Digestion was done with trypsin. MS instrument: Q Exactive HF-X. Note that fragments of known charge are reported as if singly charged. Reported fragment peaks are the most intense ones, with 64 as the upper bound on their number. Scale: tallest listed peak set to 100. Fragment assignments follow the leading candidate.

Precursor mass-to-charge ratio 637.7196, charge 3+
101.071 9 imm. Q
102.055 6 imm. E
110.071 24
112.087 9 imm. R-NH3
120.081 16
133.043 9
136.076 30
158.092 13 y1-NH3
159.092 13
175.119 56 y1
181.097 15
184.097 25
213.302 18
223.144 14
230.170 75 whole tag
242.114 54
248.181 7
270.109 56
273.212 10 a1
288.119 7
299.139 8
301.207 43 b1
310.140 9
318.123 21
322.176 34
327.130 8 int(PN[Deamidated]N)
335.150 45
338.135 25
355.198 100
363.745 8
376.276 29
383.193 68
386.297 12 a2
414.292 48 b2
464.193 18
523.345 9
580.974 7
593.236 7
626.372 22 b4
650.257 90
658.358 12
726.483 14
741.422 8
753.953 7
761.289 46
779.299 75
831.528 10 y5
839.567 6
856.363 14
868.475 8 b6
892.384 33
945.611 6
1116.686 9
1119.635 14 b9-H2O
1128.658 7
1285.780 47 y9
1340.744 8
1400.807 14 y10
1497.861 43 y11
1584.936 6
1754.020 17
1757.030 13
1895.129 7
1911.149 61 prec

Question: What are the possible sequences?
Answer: [TMT6plex]-AIPN[Deamidated]NQVLGK[TMT6plex]IER
P(correct): 0.98